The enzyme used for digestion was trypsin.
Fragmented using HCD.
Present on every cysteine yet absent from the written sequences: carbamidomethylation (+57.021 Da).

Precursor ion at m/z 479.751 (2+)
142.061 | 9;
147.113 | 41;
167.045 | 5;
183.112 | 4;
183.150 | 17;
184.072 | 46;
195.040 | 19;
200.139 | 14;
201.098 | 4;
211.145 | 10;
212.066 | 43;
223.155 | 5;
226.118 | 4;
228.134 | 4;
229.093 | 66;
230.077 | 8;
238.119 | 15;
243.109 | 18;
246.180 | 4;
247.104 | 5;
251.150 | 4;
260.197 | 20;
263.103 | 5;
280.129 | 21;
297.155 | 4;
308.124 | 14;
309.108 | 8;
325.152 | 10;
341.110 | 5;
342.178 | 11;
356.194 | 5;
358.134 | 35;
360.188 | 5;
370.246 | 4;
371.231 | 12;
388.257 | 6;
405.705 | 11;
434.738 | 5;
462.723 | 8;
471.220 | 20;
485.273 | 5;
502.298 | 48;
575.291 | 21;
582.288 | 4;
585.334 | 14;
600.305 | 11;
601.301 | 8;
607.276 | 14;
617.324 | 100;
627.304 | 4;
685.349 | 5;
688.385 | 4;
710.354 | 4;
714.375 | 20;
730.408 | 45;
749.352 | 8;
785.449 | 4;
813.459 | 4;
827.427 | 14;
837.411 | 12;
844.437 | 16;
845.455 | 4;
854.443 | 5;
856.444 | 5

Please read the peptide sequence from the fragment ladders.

For the precursor at m/z 479.751 in charge state 2+, the neutral mass is 957.487 Da.

Series: y; read from: C-terminus; start: water plus a proton (19.018):
y1 147.113: +128.095 = K
y2 260.197: +113.084 = L/I
y3 388.257: +128.060 = Q
y4 502.298: +114.041 = N
y5 617.324: +115.026 = D
y6 730.408: +113.084 = L/I
Taking the last y ion from MH+ leaves 228.09 = possibly M + P, or N + N (order not shown)

b series, N-terminal residue first, counted from a proton (1.007):
b2 229.093: +228.086 = possibly M + P, or N + N (order not shown)
b3 342.178: +113.085 = L/I

Together the steps give (228.086 Da)LDNQLK, with each open stretch written as its mass. Any L could be I.

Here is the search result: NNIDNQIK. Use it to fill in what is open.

Gap 228.086 -> NN (228.086)
Its calculated mass is 957.488 Da, and the precursor gives 957.487.

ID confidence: 99%
Fragment ions: 147.113 [y1] | 200.139 [internal-NI-CO] | 201.098 [a2] | 212.066 [b2-NH3] | 228.134 [internal-NI] | 229.093 [b2] | 230.077 [internal-DN] | 243.109 [internal-NQ] | 260.197 [y2] | 325.152 [b3-NH3] | 342.178 [b3] | 356.194 [internal-NQI] | 358.134 [internal-DNQ] | 370.246 [y3-H2O] | 371.231 [y3-NH3] | 388.257 [y3] | 471.220 [internal-IDNQ] | 485.273 [y4-NH3] | 502.298 [y4] | 617.324 [y5] | 730.408 [y6] | 827.427 [y7-NH3]